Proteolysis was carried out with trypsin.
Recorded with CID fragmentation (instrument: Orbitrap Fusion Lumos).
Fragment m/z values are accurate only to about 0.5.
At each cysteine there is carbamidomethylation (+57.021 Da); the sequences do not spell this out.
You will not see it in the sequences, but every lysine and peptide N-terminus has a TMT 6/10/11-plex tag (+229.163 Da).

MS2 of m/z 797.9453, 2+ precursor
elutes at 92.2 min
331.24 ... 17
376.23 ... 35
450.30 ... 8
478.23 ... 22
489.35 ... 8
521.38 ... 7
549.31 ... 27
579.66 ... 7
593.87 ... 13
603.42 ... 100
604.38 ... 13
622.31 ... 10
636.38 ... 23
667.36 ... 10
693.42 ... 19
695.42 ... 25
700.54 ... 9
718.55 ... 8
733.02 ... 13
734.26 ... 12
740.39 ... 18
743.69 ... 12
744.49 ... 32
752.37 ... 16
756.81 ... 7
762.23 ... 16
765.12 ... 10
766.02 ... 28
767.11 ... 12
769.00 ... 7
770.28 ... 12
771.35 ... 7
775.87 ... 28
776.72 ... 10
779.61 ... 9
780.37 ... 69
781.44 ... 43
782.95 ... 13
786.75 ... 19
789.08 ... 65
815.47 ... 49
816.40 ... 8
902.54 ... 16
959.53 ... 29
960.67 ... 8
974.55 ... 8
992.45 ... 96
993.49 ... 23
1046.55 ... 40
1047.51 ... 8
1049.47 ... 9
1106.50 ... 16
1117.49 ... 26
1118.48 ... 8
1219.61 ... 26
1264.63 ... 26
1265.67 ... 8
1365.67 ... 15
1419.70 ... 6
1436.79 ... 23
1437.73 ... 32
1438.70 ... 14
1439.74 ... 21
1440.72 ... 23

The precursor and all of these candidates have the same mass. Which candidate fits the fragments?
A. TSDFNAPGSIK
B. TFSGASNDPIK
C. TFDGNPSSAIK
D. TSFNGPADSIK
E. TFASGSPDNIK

Answer: E
Matched ions (b and y): 6 for A, 13 for B, 9 for C, 7 for D and 19 for E.

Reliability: very high
Assignments: 603.42 y3, 992.45 b8, 780.37 b6, 789.08 prec-H2O^2, 815.47 y5, 781.44 b6+i, 1046.55 y8, 376.23 y1, 959.53 y7, 549.31 b3, 1264.63 y10, 1117.49 y9, 1219.61 b10, 636.38 b4, 993.49 b8+i, 478.23 b2, 693.42 b5, 331.24 b1, 752.37 a6, 1106.50 b9, 902.54 y6, 604.38 y3+i, 489.35 y2, 1118.48 y9+i, 1265.67 y10+i, 450.30 a2, 718.55 y4, 1047.51 y8+i, 816.40 y5+i, 974.55 b8-H2O, 960.67 y7+i, 521.38 a3